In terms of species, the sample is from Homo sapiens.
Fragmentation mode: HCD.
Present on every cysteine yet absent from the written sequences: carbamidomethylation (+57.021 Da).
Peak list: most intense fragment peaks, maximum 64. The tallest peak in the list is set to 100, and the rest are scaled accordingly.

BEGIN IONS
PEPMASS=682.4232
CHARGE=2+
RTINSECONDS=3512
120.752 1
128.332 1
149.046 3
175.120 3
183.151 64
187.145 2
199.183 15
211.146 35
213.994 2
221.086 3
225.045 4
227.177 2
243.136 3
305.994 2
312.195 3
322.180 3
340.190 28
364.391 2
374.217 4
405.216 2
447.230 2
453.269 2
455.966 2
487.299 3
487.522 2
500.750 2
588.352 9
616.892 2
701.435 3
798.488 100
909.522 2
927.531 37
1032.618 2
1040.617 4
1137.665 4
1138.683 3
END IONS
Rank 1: LIPIEPLTLQAR (near certain, 99%)
Intensity explained: 90%
Backbone bonds with an ion: 9 of 11
From protein: UL16-binding protein 1 (ULBP1, Q9BZM6)
Residues: 113-124
Order not shown by the fragments: Q10-A11
Annotated peaks: 175.120 -> y1+, 374.217 -> y3+, 487.299 -> y4+, 588.352 -> y5+, 701.435 -> y6+, 798.488 -> y7+, 927.531 -> y8+, 1040.617 -> y9+, 1137.665 -> y10+, 227.177 -> b2+, 909.522 -> y8-H2O+, 199.183 -> a2+, 183.151 -> internal-IP-CO, 211.146 -> internal-IP, 243.136 -> internal-IE, 312.195 -> internal-PLT, 322.180 -> internal-PIE-H2O, 340.190 -> internal-PIE